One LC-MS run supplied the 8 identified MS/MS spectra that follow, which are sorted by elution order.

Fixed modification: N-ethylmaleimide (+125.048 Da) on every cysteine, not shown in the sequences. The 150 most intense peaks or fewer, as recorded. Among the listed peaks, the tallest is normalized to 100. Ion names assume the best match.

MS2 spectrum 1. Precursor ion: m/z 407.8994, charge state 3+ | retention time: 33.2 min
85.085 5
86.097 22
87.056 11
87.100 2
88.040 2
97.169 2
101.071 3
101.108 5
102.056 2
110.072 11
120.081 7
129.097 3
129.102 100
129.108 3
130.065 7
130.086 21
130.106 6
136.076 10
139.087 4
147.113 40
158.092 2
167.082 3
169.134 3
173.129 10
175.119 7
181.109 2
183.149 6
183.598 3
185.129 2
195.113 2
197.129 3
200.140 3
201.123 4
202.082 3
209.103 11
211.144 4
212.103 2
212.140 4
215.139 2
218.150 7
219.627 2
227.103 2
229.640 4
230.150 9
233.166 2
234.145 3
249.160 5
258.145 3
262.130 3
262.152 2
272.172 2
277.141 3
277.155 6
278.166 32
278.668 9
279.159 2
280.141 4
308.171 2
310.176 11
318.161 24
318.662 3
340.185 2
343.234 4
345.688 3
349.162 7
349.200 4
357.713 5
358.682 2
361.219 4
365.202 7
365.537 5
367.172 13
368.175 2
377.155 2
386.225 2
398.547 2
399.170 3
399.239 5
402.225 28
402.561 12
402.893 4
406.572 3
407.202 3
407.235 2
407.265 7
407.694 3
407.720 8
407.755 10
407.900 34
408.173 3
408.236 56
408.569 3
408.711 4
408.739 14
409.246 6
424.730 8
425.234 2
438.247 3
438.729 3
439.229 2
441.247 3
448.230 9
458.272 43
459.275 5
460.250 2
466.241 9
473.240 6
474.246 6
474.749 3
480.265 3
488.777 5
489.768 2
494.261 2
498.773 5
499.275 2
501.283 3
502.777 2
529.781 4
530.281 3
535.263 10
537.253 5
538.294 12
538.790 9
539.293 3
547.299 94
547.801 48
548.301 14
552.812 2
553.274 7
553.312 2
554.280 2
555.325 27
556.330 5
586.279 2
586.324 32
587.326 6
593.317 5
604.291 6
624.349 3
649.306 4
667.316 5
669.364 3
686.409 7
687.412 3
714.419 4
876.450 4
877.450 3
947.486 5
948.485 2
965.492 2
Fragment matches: imm. N at 87.056, imm. Q at 101.071, a1 at 101.108, y1-H2O at 129.102, y1-NH3 at 130.086, y1 at 147.113, y2-H2O at 200.140, y2-NH3 at 201.123, y2 at 218.150, y9^3+ at 365.202, y9^3+ iso1 at 365.537, precursor-NH3^3+ at 402.225, precursor-NH3^3+ iso1 at 402.561, precursor-NH3^3+ iso2 at 402.893, precursor^3+ at 407.900, b8-NH3^2+ at 494.261, y8^2+ at 498.773, y8^2+ iso1 at 499.275, y4 at 501.283, b8^2+ at 502.777, b9-NH3^2+ at 529.781, b9-NH3^2+ iso1 at 530.281, b9^2+ at 538.294, b9^2+ iso1 at 538.790, b9^2+ iso2 at 539.293, y9^2+ at 547.299, y9^2+ iso1 at 547.801, y9^2+ iso2 at 548.301, int(PQRPN) at 593.317
Proposed sequence: KPQRPNPWAK
ID confidence: firm
Chemical formula: C56H88N18O13
Bond coverage: 5 of 9
Source protein: Replication factor C subunit 1 (Gnf1, P35600)
Residues whose order the peaks leave open: Q3-N6, P7-W8
Another precursor seems to contribute: HAASVSNPPVSR, charge 3, m/z 407.88; its peaks: y1 at 175.119, b2 at 209.103, y2 at 262.152, b3 at 280.141, y3 at 361.219, b4 at 367.172, y4 at 458.272, b5 at 466.241, b6 at 553.274, y5 at 555.325, b7 at 667.316, y6 at 669.364

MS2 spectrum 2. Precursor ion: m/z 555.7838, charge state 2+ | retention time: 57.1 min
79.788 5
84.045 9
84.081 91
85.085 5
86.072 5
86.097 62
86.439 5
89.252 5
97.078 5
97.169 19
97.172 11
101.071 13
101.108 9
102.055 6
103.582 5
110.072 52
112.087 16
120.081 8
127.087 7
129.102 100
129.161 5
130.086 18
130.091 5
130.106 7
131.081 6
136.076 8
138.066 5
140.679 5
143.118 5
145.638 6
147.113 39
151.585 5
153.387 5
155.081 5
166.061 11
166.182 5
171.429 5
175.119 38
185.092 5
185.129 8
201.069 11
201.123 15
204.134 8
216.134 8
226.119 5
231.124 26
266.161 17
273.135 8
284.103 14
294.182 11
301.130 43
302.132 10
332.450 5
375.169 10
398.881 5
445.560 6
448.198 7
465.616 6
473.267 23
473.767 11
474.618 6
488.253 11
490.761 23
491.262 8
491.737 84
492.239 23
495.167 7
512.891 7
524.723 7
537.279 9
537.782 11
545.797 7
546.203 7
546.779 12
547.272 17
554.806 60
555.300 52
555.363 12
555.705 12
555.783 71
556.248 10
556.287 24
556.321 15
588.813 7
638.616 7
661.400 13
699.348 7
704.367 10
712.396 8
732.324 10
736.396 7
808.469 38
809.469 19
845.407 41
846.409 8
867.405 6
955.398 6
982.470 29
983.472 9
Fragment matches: imm. E-H2O at 84.045, imm. K-NH3 at 84.081, imm. K-NH3 iso1 at 85.085, imm. L/I at 86.097, a1 at 101.108, imm. E at 102.055, imm. H at 110.072, y1-H2O at 129.102, y1-NH3 at 130.086, y1 at 147.113, b2 at 266.161, y2 at 375.169, y3 at 488.253, y7^2+ at 491.737, y7^2+ iso1 at 492.239, precursor-H2O^2+ at 546.779, precursor-NH3^2+ at 547.272, precursor^2+ at 555.783, precursor^2+ iso1 at 556.287, y5 at 732.324, b6 at 736.396, y6 at 845.407, y6 iso1 at 846.409, y7 at 982.470, y7 iso1 at 983.472
Proposed sequence: KHLEDICK
ID confidence: firm
Chemical formula: C48H79N13O15S
Bond coverage: 6 of 7
Source protein: Eukaryotic translation initiation factor 3 subunit A (eIF3a, Q9VN25)
Residues whose order the peaks leave open: E4-D5

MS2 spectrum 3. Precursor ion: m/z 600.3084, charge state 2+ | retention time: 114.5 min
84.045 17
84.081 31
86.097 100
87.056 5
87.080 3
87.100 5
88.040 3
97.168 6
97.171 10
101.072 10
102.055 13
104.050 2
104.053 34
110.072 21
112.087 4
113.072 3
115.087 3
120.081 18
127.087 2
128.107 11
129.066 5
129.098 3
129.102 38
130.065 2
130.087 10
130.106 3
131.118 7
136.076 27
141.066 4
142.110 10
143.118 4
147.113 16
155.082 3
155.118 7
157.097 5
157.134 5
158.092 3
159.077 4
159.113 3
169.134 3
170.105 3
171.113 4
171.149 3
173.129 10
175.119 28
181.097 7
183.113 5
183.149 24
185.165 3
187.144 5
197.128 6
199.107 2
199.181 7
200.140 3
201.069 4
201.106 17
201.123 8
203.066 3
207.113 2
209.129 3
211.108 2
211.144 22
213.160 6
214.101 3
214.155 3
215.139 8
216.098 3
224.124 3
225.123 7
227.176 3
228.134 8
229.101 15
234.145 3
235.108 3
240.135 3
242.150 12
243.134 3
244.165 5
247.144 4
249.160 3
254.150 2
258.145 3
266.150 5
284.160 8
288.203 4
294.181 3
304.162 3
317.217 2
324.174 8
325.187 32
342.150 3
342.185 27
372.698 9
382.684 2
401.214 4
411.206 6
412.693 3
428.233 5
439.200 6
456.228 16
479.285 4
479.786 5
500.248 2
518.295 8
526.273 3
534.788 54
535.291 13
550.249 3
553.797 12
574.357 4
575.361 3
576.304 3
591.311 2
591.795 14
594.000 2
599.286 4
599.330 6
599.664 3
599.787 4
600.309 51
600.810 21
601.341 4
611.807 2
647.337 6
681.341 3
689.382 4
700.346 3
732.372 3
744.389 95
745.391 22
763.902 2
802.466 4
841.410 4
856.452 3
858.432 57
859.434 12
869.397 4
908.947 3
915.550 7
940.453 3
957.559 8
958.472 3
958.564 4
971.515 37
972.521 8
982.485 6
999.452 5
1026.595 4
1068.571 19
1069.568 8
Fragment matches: imm. E-H2O at 84.045, imm. L/I at 86.097, imm. N at 87.056, imm. L/I iso1 at 87.100, imm. E at 102.055, imm. M at 104.053, imm. R-NH3 at 112.087, y1-NH3 at 158.092, y1 at 175.119, int(PL-CO) at 183.149, int(TL-CO) at 187.144, int(TL-H2O) at 197.128, int(LN-CO) at 200.140, a2 at 201.106, int(PL) at 211.144, int(TL) at 215.139, int(LE-H2O) at 225.123, int(LN) at 228.134, b2 at 229.101, int(LE) at 243.134, y2 at 304.162, y5^2+ at 324.174, int(PLN) at 325.187, b3 at 342.185, y6^2+ at 372.698, a4 at 428.233, b4-NH3 at 439.200, b4 at 456.228, y4 at 518.295, y9-NH3^2+ at 526.273, y9^2+ at 534.788, y9^2+ iso1 at 535.291, precursor-NH3^2+ at 591.795, precursor^2+ at 600.309, precursor^2+ iso1 at 600.810, y5 at 647.337, y6 at 744.389, y6 iso1 at 745.391, y7-NH3 at 841.410, y7 at 858.432, y7 iso1 at 859.434, y8 at 971.515, y8 iso1 at 972.521, y9 at 1068.571, y9 iso1 at 1069.568
Proposed sequence: MPLNPETLER
ID confidence: firm
Chemical formula: C51H86N14O17S
Bond coverage: 8 of 9
Source protein: RE14391p (Sec63, Q9VS57)
Residues whose order the peaks leave open: T7-L8

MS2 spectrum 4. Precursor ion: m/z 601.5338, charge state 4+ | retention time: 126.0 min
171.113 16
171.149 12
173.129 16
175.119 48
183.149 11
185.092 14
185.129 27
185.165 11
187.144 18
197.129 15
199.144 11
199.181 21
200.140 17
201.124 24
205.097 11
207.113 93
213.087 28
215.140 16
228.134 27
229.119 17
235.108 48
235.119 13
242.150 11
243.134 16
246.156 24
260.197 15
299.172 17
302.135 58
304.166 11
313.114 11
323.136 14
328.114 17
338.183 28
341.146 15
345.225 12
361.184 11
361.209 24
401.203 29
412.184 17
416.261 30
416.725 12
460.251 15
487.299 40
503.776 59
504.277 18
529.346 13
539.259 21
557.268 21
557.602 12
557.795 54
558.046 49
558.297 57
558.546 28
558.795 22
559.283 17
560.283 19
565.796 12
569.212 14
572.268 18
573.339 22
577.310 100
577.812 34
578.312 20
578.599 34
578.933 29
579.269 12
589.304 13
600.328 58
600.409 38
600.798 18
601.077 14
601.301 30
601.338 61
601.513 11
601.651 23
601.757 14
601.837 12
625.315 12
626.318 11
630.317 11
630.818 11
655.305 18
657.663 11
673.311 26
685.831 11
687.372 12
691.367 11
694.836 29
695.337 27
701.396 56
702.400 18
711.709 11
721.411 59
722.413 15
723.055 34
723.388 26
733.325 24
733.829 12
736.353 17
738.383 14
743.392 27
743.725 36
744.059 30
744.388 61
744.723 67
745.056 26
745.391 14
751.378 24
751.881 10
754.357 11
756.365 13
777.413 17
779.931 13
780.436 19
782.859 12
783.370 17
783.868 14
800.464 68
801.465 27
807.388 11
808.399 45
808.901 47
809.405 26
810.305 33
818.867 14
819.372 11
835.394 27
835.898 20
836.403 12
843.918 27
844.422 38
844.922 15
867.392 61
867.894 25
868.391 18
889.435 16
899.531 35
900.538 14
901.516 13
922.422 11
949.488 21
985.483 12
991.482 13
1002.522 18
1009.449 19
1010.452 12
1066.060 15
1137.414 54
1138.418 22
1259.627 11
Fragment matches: a2 at 173.129, y1 at 175.119, b2 at 201.124, int(FGV) at 304.166, int(DPD) at 328.114, b3 at 338.183, y6^2+ at 361.209, y7-H2O^2+ at 416.725, y4 at 487.299, y9^2+ at 503.776, y9^2+ iso1 at 504.277, b9^2+ at 569.212, y10^2+ at 577.310, y10^2+ iso1 at 577.812, y10^2+ iso2 at 578.312, y12^2+ at 691.367, y6 at 721.411, y6 iso1 at 722.413, b6 at 810.305, b9 at 1137.414, b9 iso1 at 1138.418
Proposed sequence: TVHECDPDDIFGVEPHPSKR
ID confidence: firm
Chemical formula: C104H155N29O35S
Bond coverage: 10 of 19
Source protein: Zinc finger protein su(Hw) (su(Hw), P08970)
Residues whose order the peaks leave open: T1-V2, E4-D6, P7-D8, G12-E14, P15-H16, P17-K19
Another precursor seems to contribute: SFVDLNNSDANFHYR, charge 3, m/z 600.28; its peaks: b2 at 235.108, y5 at 736.353, y6 at 807.388, y7 at 922.422, y8 at 1009.449

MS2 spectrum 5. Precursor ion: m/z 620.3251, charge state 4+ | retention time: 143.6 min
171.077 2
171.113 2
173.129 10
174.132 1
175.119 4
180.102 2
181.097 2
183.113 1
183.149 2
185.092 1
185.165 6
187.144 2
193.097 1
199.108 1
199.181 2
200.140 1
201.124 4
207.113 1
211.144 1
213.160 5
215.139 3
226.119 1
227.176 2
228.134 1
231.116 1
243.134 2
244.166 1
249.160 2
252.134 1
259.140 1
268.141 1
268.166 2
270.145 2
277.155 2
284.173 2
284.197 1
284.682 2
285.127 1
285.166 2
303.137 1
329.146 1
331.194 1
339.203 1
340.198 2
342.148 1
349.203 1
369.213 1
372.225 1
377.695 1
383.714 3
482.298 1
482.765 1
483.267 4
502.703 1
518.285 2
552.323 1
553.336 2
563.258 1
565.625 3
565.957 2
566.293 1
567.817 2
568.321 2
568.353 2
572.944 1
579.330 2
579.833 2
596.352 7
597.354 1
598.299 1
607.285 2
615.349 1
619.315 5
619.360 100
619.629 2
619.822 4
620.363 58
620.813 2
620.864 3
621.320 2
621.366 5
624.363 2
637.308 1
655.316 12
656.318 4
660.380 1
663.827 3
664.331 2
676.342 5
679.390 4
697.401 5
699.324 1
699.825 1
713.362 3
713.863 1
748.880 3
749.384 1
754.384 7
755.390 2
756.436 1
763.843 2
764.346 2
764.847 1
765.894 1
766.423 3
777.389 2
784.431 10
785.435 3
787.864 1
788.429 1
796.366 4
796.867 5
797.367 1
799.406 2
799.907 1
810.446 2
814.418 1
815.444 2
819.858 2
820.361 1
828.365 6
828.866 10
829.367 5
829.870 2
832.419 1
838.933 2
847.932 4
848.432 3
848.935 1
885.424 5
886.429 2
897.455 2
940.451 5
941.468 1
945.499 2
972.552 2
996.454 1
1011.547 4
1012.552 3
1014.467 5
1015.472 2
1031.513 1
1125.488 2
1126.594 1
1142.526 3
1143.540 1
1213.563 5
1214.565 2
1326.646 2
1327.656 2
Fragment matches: int(AV) at 171.113, int(PT-H2O) at 181.097, int(SP) at 185.092, int(VL-CO) at 185.165, int(TI-CO) at 187.144, int(PT) at 199.108, int(VL) at 213.160, int(TI) at 215.139, int(MV) at 231.116, y7^3+ at 252.134, b2-NH3 at 268.141, int(PTA) at 270.145, y2 at 284.173, int(AVL) at 284.197, b2 at 285.166, int(AQE) at 329.146, b6-H2O^2+ at 340.198, b6^2+ at 349.203, int(PTAV) at 369.213, y7^2+ at 377.695, b7-H2O^2+ at 383.714, int(PTAVL) at 482.298, b9-H2O^2+ at 482.765, b4 at 483.267, b10-H2O^2+ at 518.285, int(PTAVLA) at 553.336, y10-NH3^2+ at 563.258, y16^3+ at 565.625, y16^3+ iso1 at 565.957, y16^3+ iso2 at 566.293, b11-H2O^2+ at 567.817, b11-H2O^2+ iso1 at 568.321, a5 at 568.353, b5-NH3 at 579.330, b5 at 596.352, b5 iso1 at 597.354, y5 at 598.299, y11^2+ at 607.285, b12-H2O^2+ at 624.363, y6-H2O at 637.308, y6 at 655.316, y6 iso1 at 656.318, y12^2+ at 663.827, y12^2+ iso1 at 664.331, b6-H2O at 679.390, b6 at 697.401, y13^2+ at 713.362, y13^2+ iso1 at 713.863, y14^2+ at 748.880, y14^2+ iso1 at 749.384, y7 at 754.384, y7 iso1 at 755.390, a7 at 756.436, b7-H2O at 766.423, b7 at 784.431, b7 iso1 at 785.435, b15-H2O^2+ at 788.429, y15^2+ at 799.406, y15^2+ iso1 at 799.907, y16-H2O^2+ at 838.933, y16^2+ at 847.932, y16^2+ iso1 at 848.432, y16^2+ iso2 at 848.935, y8 at 885.424, y8 iso1 at 886.429, y9-H2O at 996.454, y9 at 1014.467, y9 iso1 at 1015.472, y10 at 1142.526, y10 iso1 at 1143.540, y11 at 1213.563, y11 iso1 at 1214.565, y12 at 1326.646, y12 iso1 at 1327.656
Proposed sequence: QRPTITSPTAVLAQEMVGNEAHK
ID confidence: firm
Chemical formula: C105H176N32O35S
Bond coverage: 17 of 22
Source protein: Nuclear pore complex protein Nup98-Nup96 (Nup98-96, Q9VCH5)
Residues whose order the peaks leave open: Q1-R2, P3-T4, N19-A21, H22-K23

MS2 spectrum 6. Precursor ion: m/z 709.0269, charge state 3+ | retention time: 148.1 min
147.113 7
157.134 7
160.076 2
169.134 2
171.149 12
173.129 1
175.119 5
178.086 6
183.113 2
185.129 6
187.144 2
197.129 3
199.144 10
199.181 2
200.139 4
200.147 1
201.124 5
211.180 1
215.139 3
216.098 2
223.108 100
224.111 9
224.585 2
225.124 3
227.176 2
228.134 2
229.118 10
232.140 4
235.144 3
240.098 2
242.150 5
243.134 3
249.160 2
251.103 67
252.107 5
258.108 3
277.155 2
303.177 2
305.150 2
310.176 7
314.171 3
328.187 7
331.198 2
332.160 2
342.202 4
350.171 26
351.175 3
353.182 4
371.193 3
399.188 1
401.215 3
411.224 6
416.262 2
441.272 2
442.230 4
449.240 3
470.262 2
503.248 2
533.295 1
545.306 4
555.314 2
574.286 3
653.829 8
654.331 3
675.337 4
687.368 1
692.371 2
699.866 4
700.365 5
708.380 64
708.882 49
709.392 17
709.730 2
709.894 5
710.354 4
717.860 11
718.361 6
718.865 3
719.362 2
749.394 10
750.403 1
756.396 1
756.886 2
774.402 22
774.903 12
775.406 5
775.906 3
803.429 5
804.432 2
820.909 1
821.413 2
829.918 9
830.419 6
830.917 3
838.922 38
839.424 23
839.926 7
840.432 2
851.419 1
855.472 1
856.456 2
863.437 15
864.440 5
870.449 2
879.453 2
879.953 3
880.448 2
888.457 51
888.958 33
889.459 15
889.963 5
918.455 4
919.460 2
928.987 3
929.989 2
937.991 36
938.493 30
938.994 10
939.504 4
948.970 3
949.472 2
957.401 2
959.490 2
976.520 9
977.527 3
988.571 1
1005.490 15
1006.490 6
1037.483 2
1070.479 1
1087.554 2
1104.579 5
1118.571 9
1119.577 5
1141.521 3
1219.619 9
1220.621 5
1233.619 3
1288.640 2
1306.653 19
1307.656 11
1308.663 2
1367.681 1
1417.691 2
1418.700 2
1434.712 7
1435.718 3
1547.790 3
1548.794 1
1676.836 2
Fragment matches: y1 at 147.113, int(VV-CO) at 171.149, int(LS-CO) at 173.129, int(LS-H2O) at 183.113, int(TL-CO) at 187.144, int(TL-H2O) at 197.129, int(VV) at 199.144, int(VV) iso1 at 200.147, int(LS) at 201.124, int(TL) at 215.139, int(QS) at 216.098, a2 at 223.108, a2 iso1 at 224.111, int(EL-H2O) at 225.124, int(VE) at 229.118, int(LQ) at 242.150, int(EL) at 243.134, b2 at 251.103, b2 iso1 at 252.107, y2 at 310.176, int(VVE) at 328.187, b3-H2O at 332.160, int(VEL) at 342.202, b3 at 350.171, b3 iso1 at 351.175, int(ELQ-H2O) at 353.182, int(ELQ) at 371.193, y3 at 411.224, int(VVEL) at 441.272, b4 at 449.240, int(VELQ) at 470.262, y8^2+ at 503.248, y4 at 574.286, y11^2+ at 653.829, y11^2+ iso1 at 654.331, y5 at 675.337, y12^2+ at 717.860, y12^2+ iso1 at 718.361, y12^2+ iso2 at 718.865, y12^2+ iso3 at 719.362, y13^2+ at 774.402, y13^2+ iso1 at 774.903, y13^2+ iso2 at 775.406, y13^2+ iso3 at 775.906, y6 at 803.429, y6 iso1 at 804.432, y14-H2O^2+ at 829.918, y14-H2O^2+ iso1 at 830.419, y14-H2O^2+ iso2 at 830.917, y14^2+ at 838.922, y14^2+ iso1 at 839.424, y14^2+ iso2 at 839.926, y14^2+ iso3 at 840.432, y15-H2O^2+ at 879.453, y15-H2O^2+ iso1 at 879.953, y15-H2O^2+ iso2 at 880.448, y15^2+ at 888.457, y15^2+ iso1 at 888.958, y15^2+ iso2 at 889.459, y15^2+ iso3 at 889.963, y7 at 918.455, y7 iso1 at 919.460, y16-H2O^2+ at 928.987, y16^2+ at 937.991, y16^2+ iso1 at 938.493, y16^2+ iso2 at 938.994, y16^2+ iso3 at 939.504, y8 at 1005.490, y8 iso1 at 1006.490, y9 at 1118.571, y9 iso1 at 1119.577, y10 at 1219.619, y10 iso1 at 1220.621, y11-H2O at 1288.640, y11 at 1306.653, y11 iso1 at 1307.656, y11 iso2 at 1308.663, y12-NH3 at 1417.691, y12-NH3 iso1 at 1418.700, y12 at 1434.712, y12 iso1 at 1435.718, y13 at 1547.790, y13 iso1 at 1548.794, y14 at 1676.836
Proposed sequence: SYVVELQSTLSDKTYTYK
ID confidence: firm
Chemical formula: C96H149N21O33
Bond coverage: 16 of 17
Residues whose order the peaks leave open: S1-Y2

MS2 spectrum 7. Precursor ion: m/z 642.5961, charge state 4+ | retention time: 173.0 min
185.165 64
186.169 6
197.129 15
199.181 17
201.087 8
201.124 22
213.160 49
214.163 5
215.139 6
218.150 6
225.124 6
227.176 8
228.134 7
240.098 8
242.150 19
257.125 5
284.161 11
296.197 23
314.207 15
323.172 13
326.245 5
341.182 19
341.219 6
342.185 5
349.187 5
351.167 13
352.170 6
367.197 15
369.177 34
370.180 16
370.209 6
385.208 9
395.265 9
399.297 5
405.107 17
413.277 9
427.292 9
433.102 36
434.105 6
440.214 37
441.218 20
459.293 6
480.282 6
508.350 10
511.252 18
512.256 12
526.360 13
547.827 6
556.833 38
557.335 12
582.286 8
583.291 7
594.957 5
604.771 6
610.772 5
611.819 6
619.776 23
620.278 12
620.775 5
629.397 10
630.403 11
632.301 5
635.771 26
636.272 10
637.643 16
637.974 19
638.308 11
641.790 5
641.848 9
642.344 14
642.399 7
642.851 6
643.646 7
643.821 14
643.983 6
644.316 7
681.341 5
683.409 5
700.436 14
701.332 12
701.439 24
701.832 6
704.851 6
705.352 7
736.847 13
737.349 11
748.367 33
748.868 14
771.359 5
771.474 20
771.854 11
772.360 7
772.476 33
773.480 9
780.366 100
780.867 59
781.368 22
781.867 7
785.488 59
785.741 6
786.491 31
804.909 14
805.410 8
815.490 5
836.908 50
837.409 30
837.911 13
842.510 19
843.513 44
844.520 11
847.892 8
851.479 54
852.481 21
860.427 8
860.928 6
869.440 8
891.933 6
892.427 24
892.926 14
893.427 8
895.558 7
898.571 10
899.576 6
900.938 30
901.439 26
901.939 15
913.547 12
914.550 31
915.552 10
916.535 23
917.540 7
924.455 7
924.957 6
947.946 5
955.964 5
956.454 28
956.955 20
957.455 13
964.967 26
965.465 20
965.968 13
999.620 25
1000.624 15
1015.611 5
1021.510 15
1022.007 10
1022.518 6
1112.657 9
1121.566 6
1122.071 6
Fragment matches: a2 at 185.165, a2 iso1 at 186.169, b2 at 213.160, b2 iso1 at 214.163, int(LLS-H2O) at 296.197, int(LLS) at 314.207, b3 at 326.245, int(IQQ) at 370.209, b4-H2O at 395.265, b4 at 413.277, int(LLSL) at 427.292, b5-H2O at 508.350, b5 at 526.360, y17^3+ at 681.341, y11^2+ at 701.332, y11^2+ iso1 at 701.832, y12-CH4SO^2+ at 704.851, y12-CH4SO^2+ iso1 at 705.352, y12^2+ at 736.847, y12^2+ iso1 at 737.349, y13-CH4SO^2+ at 748.367, y13-CH4SO^2+ iso1 at 748.868, y13-H2O^2+ at 771.359, y13-NH3^2+ at 771.854, y13-NH3^2+ iso1 at 772.360, y13^2+ at 780.366, y13^2+ iso1 at 780.867, y13^2+ iso2 at 781.368, y13^2+ iso3 at 781.867, y20^3+ at 785.741, y14-CH4SO^2+ at 804.909, y14-CH4SO^2+ iso1 at 805.410, y14^2+ at 836.908, y14^2+ iso1 at 837.409, y14^2+ iso2 at 837.911, y15-H2O^2+ at 891.933, y15-NH3^2+ at 892.427, y15-NH3^2+ iso1 at 892.926, y15-NH3^2+ iso2 at 893.427, b8 at 895.558, y15^2+ at 900.938, y15^2+ iso1 at 901.439, y15^2+ iso2 at 901.939, y16-H2O^2+ at 955.964, y16-NH3^2+ at 956.454, y16-NH3^2+ iso1 at 956.955, y16-NH3^2+ iso2 at 957.455, y16^2+ at 964.967, y16^2+ iso1 at 965.465, y16^2+ iso2 at 965.968, y17^2+ at 1021.510, y17^2+ iso1 at 1022.007, y19^2+ at 1121.566, y19^2+ iso1 at 1122.071
Proposed sequence: VLLSLIQQISADM[Oxidation]TNHNELKQR
ID confidence: firm
Chemical formula: C109H187N33O36S
Bond coverage: 10 of 21
Source protein: Enhancer of mRNA-decapping protein 4 homolog (Ge-1, Q9VKK1)
Residues whose order the peaks leave open: V1-L2, D12-R22

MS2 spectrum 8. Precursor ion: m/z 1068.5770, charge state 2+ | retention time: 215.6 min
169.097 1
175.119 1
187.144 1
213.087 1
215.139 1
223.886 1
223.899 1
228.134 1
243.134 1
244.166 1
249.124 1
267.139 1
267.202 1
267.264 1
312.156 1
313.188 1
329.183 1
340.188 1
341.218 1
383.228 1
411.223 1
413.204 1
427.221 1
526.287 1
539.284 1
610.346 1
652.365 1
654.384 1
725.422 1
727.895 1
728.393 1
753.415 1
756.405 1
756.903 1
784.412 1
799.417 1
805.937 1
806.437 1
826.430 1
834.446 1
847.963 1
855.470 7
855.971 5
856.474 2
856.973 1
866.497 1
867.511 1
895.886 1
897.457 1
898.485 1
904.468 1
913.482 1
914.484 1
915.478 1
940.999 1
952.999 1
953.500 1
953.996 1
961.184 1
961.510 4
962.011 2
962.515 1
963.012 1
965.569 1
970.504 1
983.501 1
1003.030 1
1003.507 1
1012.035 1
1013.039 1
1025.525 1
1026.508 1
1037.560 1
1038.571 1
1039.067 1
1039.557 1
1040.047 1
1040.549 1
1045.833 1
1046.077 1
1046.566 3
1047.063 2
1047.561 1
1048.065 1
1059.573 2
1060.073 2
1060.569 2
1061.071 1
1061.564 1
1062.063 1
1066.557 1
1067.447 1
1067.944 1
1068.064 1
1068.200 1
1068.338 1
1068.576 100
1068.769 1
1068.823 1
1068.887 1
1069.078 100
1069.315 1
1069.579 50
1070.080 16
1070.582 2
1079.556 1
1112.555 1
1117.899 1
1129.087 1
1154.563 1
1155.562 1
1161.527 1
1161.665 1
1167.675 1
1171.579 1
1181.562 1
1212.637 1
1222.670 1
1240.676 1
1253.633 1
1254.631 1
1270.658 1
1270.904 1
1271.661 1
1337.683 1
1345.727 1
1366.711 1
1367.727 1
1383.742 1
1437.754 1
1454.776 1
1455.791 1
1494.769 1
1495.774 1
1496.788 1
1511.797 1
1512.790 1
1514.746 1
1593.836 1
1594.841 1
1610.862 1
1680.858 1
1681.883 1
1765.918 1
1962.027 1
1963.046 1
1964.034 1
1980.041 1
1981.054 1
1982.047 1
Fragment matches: y1 at 175.119, a2 at 187.144, int(PD) at 213.087, b2 at 215.139, int(VQ) at 228.134, int(PDV) at 312.156, int(IVQ) at 341.218, int(PDVV) at 411.223, int(TPDV) at 413.204, b4 at 427.221, b5 at 526.287, int(PDVVGA) at 539.284, a8 at 725.422, y12^2+ at 727.895, b8 at 753.415, y13^2+ at 756.405, y13^2+ iso1 at 756.903, y14^2+ at 805.937, y14^2+ iso1 at 806.437, y15^2+ at 855.470, y15^2+ iso1 at 855.971, y15^2+ iso2 at 856.474, y15^2+ iso3 at 856.973, b9 at 866.497, y7-NH3 at 897.457, y16-NH3^2+ at 904.468, y7 at 914.484, y17-NH3^2+ at 952.999, y17-NH3^2+ iso1 at 953.500, y17-NH3^2+ iso2 at 953.996, y17^2+ at 961.510, y17^2+ iso1 at 962.011, y17^2+ iso2 at 962.515, y17^2+ iso3 at 963.012, b10 at 965.569, y18-H2O^2+ at 1003.030, y18^2+ at 1012.035, y8-H2O at 1025.525, y8-NH3 at 1026.508, precursor-H2O^2+ at 1059.573, precursor-H2O^2+ iso1 at 1060.073, precursor-H2O^2+ iso2 at 1060.569, precursor-H2O^2+ iso3 at 1061.071, precursor^2+ at 1068.576, y9-NH3 at 1154.563, y9-NH3 iso1 at 1155.562, y9 at 1171.579, b12 at 1222.670, y10-NH3 at 1253.633, y10-NH3 iso1 at 1254.631, y10 at 1270.658, y10 iso1 at 1271.661, y11-NH3 at 1366.711, y11-NH3 iso1 at 1367.727, y11 at 1383.742, y12-NH3 at 1437.754, y12 at 1454.776, y12 iso1 at 1455.791, y13-NH3 at 1494.769, y13-NH3 iso1 at 1495.774, y13-NH3 iso2 at 1496.788, y13 at 1511.797, y13 iso1 at 1512.790, y14-NH3 at 1593.836, y14-NH3 iso1 at 1594.841, y14 at 1610.862, b18 at 1962.027, b18 iso1 at 1963.046, b18 iso2 at 1964.034
Proposed sequence: ITPDVVGAIVQEATTYFRR
ID confidence: firm
Chemical formula: C96H154N26O29
Bond coverage: 11 of 18
Source protein: Leucine-rich PPR motif-containing protein, mitochondrial (bsf, Q9VJ86)
Residues whose order the peaks leave open: P3-D4, Q11-E12, A13-R18

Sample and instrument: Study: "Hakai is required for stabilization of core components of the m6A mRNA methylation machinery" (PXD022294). The sample was sourced from Drosophila melanogaster. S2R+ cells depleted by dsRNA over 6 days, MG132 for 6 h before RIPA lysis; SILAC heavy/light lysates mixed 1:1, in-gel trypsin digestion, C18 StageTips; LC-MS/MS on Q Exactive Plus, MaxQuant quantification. Sample conditions: strain: S2R+; material: cells; genotype: control knockdown (lacZ dsRNA). Peptides were generated by digestion with trypsin. Note that the data were acquired on Q Exactive Plus with HCD fragmentation.